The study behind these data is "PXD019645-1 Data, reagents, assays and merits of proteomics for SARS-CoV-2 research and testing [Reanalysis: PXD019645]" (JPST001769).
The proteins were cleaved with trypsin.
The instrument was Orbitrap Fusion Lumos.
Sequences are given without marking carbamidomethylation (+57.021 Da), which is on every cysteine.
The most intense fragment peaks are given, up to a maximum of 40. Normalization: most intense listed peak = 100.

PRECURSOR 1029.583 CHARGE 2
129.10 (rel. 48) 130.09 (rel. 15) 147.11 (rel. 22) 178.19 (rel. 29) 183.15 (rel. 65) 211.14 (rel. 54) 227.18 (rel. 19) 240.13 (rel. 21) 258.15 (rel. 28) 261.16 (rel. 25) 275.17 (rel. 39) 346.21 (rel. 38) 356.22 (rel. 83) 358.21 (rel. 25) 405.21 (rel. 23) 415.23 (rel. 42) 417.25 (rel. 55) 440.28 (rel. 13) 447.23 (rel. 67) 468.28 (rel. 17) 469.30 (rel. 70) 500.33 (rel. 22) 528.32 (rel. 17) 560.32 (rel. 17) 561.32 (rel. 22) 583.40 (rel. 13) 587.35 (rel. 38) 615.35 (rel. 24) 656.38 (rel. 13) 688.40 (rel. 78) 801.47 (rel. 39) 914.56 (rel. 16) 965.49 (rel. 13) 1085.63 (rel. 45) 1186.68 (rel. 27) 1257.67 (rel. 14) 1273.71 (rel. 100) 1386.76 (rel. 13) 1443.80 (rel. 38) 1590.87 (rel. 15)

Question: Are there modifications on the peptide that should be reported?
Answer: Modifications to report: none.

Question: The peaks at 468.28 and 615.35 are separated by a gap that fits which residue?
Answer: The spacing comes out at 147.07. That corresponds to phenylalanine (F), residue mass 147.07.

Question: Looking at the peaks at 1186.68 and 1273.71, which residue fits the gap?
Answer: Gap 87.03: serine (S), residue mass 87.03.

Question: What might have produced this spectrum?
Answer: KEPLFGISTGNLITGLAAGAK, 99%

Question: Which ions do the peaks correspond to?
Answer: [(129.10, "y1-H2O"), (130.09, "y1-NH3"), (147.11, "y1"), (183.15, "int PL-CO"), (211.14, "int PL"), (227.18, "int LI"), (240.13, "b2-H2O"), (258.15, "b2"), (275.17, "y3"), (346.21, "y4"), (358.21, "int PLF"), (405.21, "int FGIS"), (415.23, "int PLFG"), (417.25, "y5"), (440.28, "a4"), (468.28, "b4"), (528.32, "int PLFGI"), (587.35, "y7"), (615.35, "b5"), (688.40, "y8"), (801.47, "y9"), (914.56, "y10"), (1085.63, "y12"), (1186.68, "y13"), (1257.67, "b12"), (1273.71, "y14"), (1443.80, "y16"), (1590.87, "y17")]

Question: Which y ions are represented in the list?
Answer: y1, y3, y4, y5, y7, y8, y9, y10, y12, y13, y14, y16 and y17.